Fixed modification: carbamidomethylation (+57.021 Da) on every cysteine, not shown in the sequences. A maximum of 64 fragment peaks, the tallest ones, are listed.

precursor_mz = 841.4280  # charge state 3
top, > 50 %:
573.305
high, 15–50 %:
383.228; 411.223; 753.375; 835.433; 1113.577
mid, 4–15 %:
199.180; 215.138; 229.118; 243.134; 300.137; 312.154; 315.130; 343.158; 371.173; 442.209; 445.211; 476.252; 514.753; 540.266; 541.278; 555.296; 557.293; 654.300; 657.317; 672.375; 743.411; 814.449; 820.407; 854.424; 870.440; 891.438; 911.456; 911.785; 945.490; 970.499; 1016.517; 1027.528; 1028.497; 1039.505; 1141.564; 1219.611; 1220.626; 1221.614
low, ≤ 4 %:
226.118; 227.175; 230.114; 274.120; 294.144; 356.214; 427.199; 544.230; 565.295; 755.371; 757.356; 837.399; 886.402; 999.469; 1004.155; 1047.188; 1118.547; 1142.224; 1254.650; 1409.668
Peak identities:
- 476.252: y4
- 573.305: y5 +P
- 672.375: y6 +V
- 743.411: y7 +A
- 814.449: y8 +A
- 945.490: y9 +M
- 1016.517: y10 +A
- 1113.577: y11 +P
- 557.293: y11 2+
- 312.154: b3 +[-17.0265]-QSI
- 411.223: b4 +V
- 540.266: b5 +E
- 654.300: b6 +N
- 753.375: b7 +V
- 854.424: b8 +T
- 1039.505: b10 +QG
- 1409.668: b13 +EQI
- 230.114: y4-NH3 2+
- 555.296: y5-H2O
- 294.144: b3-H2O
- 837.399: b8-NH3
- 383.228: a4
- 229.118: int. VE
- 274.120: int. AMA
- 300.137: int. PAM
- 315.130: int. QGE
- 343.158: int. VEN
- 371.173: int. PAMA
- 427.199: int. PPTM
- 442.209: int. PAMAA
- 541.278: int. PAMAAV
Ranking:
1. [-17.0265]-QSIVENVTQGEQIPAMAAVPPTMK | 99%
Theoretical neutral mass: 2521.2556 Da; Error: +2.6 ppm; Bonds covered: 15 of 23; Protein match: Oligopeptide ABC transporter (Binding lipoprotein) (BATR1942_03350, A0ABM5LUU7); Position in protein: 328-351; Protein's organism: Bacillus atrophaeus; Measured neutral mass: 2521.262 Da; Stretches of unproven order: Q1-I3, Q9-G10, E11-I13, P21-K24

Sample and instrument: Source species: Bacillus atrophaeus ATCC 9372. Conditions of this sample: strain: ATCC 9372; material: spores; extract: SDS-PAGE single band, trypsin digest. Proteins were digested with trypsin. Source instrument: Q Exactive HF.